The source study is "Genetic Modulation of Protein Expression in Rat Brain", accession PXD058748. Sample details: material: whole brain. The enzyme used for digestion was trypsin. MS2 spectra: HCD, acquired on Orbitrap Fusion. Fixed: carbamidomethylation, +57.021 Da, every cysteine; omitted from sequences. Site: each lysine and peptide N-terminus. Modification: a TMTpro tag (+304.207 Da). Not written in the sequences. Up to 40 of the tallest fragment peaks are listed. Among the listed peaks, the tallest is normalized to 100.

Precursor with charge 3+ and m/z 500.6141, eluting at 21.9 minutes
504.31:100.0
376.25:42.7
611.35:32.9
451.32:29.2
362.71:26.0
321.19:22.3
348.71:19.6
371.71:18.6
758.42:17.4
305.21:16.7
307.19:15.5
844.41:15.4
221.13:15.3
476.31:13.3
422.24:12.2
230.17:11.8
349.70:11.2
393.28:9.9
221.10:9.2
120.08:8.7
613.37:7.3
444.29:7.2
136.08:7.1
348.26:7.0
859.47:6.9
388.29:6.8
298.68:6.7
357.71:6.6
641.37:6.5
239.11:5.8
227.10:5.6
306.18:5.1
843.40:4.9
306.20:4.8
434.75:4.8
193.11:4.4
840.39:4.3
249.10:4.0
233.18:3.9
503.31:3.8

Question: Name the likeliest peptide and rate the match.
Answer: AQHTFCK (confidence 0.99)

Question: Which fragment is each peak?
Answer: F immonium 120.08; internal HT-H2O 221.10; internal HT 239.11; cleaved tag 305.21; y2++ 306.18; b3++ 321.19; a1 348.26; b4-H2O++ 362.71; b4++ 371.71; b1 376.25; y1 451.32; a2 476.31; b2 504.31; y2 611.35; a3 613.37; b3 641.37; y3 758.42; y4 859.47

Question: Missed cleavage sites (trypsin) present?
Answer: Missed cleavages: none.